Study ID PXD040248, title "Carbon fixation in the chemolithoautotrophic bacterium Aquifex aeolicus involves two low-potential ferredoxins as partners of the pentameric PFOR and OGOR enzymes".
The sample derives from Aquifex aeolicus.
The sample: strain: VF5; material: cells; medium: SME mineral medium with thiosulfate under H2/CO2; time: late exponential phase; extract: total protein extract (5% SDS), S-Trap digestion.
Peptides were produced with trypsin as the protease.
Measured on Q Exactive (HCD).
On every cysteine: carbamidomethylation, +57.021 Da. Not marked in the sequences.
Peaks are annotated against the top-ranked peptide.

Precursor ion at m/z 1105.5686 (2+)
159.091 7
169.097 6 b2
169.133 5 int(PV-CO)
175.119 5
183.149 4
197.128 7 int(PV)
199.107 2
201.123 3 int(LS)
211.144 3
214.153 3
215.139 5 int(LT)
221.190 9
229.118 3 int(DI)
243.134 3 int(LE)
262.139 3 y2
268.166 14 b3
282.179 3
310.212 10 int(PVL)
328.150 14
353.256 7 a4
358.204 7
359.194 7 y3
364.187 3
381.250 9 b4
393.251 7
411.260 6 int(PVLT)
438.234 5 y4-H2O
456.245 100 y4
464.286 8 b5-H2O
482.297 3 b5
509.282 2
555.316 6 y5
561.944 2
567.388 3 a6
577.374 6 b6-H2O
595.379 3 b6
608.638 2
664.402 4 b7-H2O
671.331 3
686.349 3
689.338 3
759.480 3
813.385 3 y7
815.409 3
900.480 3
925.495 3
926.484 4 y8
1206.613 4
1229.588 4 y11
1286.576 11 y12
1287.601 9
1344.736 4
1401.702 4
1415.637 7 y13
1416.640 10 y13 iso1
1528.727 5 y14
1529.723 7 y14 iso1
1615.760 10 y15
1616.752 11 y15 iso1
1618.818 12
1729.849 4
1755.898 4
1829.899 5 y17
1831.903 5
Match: APVLTLSLEGGMDIEEVPPDK 0.99
Calculated monoisotopic mass: 2209.1188 Da
Precursor mass error: +1.7 ppm
Intensity explained: 68%
Backbone bonds with an ion: 15 of 20
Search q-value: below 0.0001
Protein's organism: Aquifex aeolicus
Observed mass: 2209.123 Da